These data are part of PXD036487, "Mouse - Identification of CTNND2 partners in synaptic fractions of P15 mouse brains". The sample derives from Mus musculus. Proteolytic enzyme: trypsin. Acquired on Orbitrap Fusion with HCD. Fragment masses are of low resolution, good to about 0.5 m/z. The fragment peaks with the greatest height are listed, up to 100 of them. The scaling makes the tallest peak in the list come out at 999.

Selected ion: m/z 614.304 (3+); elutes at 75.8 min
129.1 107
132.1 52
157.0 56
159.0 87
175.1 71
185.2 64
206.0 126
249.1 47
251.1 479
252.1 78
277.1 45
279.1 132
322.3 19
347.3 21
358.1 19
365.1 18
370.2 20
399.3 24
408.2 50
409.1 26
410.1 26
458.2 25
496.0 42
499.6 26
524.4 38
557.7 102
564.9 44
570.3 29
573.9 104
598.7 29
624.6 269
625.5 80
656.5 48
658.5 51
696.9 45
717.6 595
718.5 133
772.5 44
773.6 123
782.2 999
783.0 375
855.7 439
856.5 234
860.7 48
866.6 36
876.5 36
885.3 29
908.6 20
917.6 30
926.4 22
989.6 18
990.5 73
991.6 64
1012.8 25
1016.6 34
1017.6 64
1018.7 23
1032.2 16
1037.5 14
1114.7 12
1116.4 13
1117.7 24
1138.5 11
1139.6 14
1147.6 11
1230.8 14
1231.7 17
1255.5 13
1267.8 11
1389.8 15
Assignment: MFEWTRPQQLVCFR
Reliability: high, 99%
Alternatives: none
Chemical formula: C84H125N23O20S2
Theoretical neutral mass: 1839.8913 Da
Backbone bonds with an ion: 8 of 13
Protein's organism: Mus musculus
Precursor neutral mass: 1839.890 Da
Peaks accounted for: {"Imm-W": 159.0, "y1": 175.1, "a2": 251.1, "b2": 279.1, "y8^2": 496.0, "y4": 524.4, "y9^2": 573.9, "y10^2": 624.6, "y11^2": 717.6, "y12^2": 782.2, "y13^2": 855.7, "y7-NH3": 876.5, "y8": 990.5}